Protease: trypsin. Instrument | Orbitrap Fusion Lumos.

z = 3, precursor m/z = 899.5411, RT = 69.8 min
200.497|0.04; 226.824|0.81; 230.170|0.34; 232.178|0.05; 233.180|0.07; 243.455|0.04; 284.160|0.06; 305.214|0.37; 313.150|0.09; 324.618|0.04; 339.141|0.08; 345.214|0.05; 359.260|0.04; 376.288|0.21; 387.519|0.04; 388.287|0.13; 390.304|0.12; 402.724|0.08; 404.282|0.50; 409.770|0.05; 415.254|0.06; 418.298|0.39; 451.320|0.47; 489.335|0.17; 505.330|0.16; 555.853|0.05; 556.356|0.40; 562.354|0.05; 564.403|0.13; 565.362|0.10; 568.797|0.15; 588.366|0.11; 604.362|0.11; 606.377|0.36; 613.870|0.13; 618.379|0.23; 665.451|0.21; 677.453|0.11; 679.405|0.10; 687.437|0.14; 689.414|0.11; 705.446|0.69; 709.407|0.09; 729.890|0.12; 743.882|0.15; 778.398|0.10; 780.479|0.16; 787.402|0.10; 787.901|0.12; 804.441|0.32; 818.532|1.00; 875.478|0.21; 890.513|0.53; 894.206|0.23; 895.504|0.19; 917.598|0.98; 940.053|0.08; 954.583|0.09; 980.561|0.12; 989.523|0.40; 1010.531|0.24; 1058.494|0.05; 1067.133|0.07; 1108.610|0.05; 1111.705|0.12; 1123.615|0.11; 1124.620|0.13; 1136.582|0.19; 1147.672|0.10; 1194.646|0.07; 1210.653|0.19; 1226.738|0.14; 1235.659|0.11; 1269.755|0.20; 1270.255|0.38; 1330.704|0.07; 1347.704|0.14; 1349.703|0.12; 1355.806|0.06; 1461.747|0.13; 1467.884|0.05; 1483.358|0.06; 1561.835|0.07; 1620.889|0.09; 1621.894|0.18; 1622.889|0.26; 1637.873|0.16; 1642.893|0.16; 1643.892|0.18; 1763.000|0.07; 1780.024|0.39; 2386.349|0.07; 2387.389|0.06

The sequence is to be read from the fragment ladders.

For precursor m/z 899.5411 and charge 3+: neutral mass 2695.601 Da.

y series, read from the C-terminus, starting from water plus a proton (19.018):
y1 451.320: +432.302 = K(+304.21)
y2 565.362: +114.042 = N
y3 679.405: +114.043 = N
y4 1111.705: +432.300 = K(+304.21)
y5 1226.738: +115.033 = D
y7 1467.884: +241.146 = possibly L/I + Q
y(n) 1780.024: +312.140 = a stretch that the mass alone does not identify
Subtract the last y ion from the whole peptide (MH+): 916.58 = a stretch that the mass alone does not identify

Stepping through the b ions from the N-terminus, beginning from a proton (1.007):
b1 404.282: +403.275 = V with the terminal +304.21
b2 505.330: +101.048 = T
b3 606.377: +101.047 = T
b4 705.446: +99.069 = V
b5 818.532: +113.086 = L/I
b6 917.598: +99.066 = V

Result: [+304.2071]-VTTVLV<gap 312.140><gap 241.146>DK[+304.2071]NNK[+304.2071], incomplete where a mass is shown. Each L may be isoleucine.

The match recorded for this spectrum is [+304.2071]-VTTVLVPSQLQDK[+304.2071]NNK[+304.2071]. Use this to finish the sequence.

PSQ accounts for the 312.140 gap (calc. 312.143).
LQ accounts for the 241.146 gap (calc. 241.143).
Whole peptide: calculated 2695.605 Da, measured 2695.601.

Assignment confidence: firm, 99%
Marked peaks:
* 818.532 = b5
* 917.598 = b6
* 705.446 = b4
* 890.513 = y10++
* 404.282 = b1
* 451.320 = y1
* 556.356 = y4++
* 1780.024 = y10
* 305.214 = intact tag
* 606.377 = b3
* 376.288 = a1
* 505.330 = b2
* 1226.738 = y5
* 687.437 = b4-H2O
* 613.870 = y5++
* 1111.705 = y4
* 588.366 = b3-H2O
* 677.453 = a4
* 565.362 = y2
* 679.405 = y3
* 313.150 = int. PSQ
* 940.053 = y11++
* 1763.000 = y10-NH3
* 284.160 = int. VPS
* 415.254 = int. TTVL
* 1467.884 = y7
Likely also present: [+304.2071]-LADVDSAIEEK[+304.2071]/2 at m/z 899.51, with b2 489.335, b3 604.362, y3 709.407, y6 980.561, y8 1194.646